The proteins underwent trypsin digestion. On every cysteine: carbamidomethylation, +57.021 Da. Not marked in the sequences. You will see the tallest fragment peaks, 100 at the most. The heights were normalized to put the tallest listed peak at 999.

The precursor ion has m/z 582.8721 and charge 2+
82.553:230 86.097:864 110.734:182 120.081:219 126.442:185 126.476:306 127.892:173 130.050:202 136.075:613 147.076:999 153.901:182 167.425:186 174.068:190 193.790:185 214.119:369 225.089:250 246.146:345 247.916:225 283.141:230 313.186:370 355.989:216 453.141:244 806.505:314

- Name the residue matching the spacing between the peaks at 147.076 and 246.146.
  The match is valine (V): gap 99.070, residue mass 99.068.

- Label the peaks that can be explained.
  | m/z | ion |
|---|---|
| 147.076 | y1 +Q |
| 246.146 | y2 +V |
| 214.119 | b2 +VN |
| 313.186 | b3 +V |
| 806.505 | b8 |
| 130.050 | y1-NH3 |
| 86.097 | immonium L/I |

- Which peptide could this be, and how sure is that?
  VNVLGPLLLVQ
Assignment confidence: almost certain

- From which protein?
  Ketoreductase domain-containing protein (SMACR_05535, A0A8S8ZXI2), residues 125 to 135.

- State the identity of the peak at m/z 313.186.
  Identity of m/z 313.186: b3 - the first 3 residues (VNV), charge 1+.

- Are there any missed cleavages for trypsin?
  It has none.